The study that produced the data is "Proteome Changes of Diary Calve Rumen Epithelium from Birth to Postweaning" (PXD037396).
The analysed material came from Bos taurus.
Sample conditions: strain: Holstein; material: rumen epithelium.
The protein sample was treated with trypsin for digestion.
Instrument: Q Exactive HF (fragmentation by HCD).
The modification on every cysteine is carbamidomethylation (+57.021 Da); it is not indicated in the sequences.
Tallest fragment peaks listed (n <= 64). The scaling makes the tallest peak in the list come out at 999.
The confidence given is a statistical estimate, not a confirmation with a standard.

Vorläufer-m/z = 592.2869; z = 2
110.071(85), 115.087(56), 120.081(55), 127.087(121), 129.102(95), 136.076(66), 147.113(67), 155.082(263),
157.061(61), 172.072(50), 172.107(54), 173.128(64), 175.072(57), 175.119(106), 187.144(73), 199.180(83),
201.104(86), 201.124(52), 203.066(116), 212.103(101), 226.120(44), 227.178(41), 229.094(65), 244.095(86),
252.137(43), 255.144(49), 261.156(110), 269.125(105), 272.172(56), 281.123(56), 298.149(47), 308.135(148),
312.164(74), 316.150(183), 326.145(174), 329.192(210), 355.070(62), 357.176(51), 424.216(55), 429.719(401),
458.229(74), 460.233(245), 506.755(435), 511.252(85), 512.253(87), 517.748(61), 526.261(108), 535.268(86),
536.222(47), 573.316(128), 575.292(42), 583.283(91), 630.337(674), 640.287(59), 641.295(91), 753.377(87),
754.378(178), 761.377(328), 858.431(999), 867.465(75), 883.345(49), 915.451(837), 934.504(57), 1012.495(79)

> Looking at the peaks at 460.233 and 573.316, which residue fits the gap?
Delta = 113.083; match: leucine or isoleucine (L/I) (residue mass 113.084).

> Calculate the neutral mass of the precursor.
Computed: 1182.559 Da. Method: (m/z − 1.00728) × 2.

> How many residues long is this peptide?
The peptide is 13 residues long.

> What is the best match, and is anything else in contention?
  GGGPGPMGLMGPR: secure

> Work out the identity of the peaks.
| m/z | ion |
|---|---|
| 127.087 | GP-CO internal |
| 155.082 | GP internal |
| 172.072 | b3+ |
| 175.119 | y1+ |
| 212.103 | GGP internal |
| 255.144 | y2-NH3+ |
| 269.125 | b4+ |
| 272.172 | y2+ |
| 298.149 | a5+ |
| 308.135 | b5-H2O+ |
| 312.164 | y3-NH3+ |
| 326.145 | b5+ |
| 329.192 | y3+ |
| 429.719 | y8++ |
| 458.229 | y9++ |
| 460.233 | y4+ |
| 506.755 | y10++ |
| 535.268 | y11++ |
| 536.222 | b7-H2O+ |
| 573.316 | y5+ |
| 583.283 | prec-H2O++ |
| 630.337 | y6+ |
| 761.377 | y7+ |
| 858.431 | y8+ |
| 915.451 | y9+ |
Looks chimeric with: SDLLLESYNK [z=2] - y1+ 147.113, b2+ 203.066, y2+ 261.156, b3+ 316.150, y3+ 424.216, y4+ 511.252, y6+ 753.377